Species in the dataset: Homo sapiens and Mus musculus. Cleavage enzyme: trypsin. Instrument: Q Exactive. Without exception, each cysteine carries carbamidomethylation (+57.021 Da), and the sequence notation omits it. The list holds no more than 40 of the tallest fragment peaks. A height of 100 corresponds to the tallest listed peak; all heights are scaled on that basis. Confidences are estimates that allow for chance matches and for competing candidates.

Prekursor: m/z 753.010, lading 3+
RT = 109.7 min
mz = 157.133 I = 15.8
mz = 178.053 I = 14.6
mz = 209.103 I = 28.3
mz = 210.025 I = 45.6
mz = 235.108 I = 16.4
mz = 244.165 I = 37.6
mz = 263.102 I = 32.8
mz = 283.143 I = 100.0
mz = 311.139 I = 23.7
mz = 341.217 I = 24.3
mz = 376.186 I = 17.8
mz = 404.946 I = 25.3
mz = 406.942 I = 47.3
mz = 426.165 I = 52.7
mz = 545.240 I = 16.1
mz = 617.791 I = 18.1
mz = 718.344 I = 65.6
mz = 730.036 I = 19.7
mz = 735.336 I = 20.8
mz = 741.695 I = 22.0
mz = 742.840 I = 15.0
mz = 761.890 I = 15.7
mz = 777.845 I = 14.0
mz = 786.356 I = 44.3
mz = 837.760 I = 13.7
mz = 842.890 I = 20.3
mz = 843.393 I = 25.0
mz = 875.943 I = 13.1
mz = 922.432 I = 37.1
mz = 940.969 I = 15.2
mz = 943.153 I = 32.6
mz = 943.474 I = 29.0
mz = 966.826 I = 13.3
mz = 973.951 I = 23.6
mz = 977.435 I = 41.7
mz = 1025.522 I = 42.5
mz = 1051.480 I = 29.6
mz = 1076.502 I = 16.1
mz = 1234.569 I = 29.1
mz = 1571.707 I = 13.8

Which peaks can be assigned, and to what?
a(2) 283.143, b(3) 426.165, y(14)²⁺ 786.356, y(8) 977.435, y(2) 244.165, int. FD 263.102, y(11) 1234.569, y(15)²⁺ iso1 843.393, b(2) 311.139, y(17)²⁺ 973.951, y(6) 735.336, y(15)²⁺ 842.890, y(11)²⁺ 617.791, int. DFL 376.186, int. FD-CO 235.108, y(9) 1076.502, y(13)²⁺ 742.840, y(14)-NH3²⁺ 777.845, y(14) 1571.707

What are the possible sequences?
- YFDFLSSYSAVNQGHCHPK	99%

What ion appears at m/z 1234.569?
m/z 1234.569 is assigned as y(11), that is, the last 11 residues (SAVNQGHCHPK), charge 1+.

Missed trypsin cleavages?
There are none.

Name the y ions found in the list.
y2, y6, y8, y9, y11, y13, y14, y15 and y17.

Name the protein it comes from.
Ornithine aminotransferase, mitochondrial (OAT, P04181, Homo sapiens), residues 78 to 96.